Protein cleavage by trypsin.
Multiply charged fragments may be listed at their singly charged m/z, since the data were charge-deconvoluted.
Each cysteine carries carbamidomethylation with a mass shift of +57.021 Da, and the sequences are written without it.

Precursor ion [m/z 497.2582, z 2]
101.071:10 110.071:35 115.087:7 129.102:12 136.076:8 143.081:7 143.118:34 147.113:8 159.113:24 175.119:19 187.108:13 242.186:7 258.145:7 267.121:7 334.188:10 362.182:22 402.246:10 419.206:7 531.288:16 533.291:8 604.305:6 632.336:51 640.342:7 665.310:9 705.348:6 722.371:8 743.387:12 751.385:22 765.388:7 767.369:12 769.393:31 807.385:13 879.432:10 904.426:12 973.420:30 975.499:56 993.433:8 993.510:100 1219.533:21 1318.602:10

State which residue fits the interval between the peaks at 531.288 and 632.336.
Gap: 101.048 | Match: threonine (T) | Residue mass: 101.048

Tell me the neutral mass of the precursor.
From (m/z − 1.00728) × 2 we get 992.502 Da.

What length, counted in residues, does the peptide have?
Peptide length = 8 residues.

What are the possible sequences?
(pyro)-QLHTEVQR (prob. 99%)

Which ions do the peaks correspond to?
{"101.071": "Q immonium", "110.071": "H immonium", "175.119": "y1", "334.188": "a3", "362.182": "b3", "402.246": "y3", "531.288": "y4", "632.336": "y5", "751.385": "y6-H2O", "769.393": "y6", "993.510": "precursor"}

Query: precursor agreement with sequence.
The calculated value is m/z 497.2592, and the resulting error is -2.1 ppm.

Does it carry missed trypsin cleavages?
No.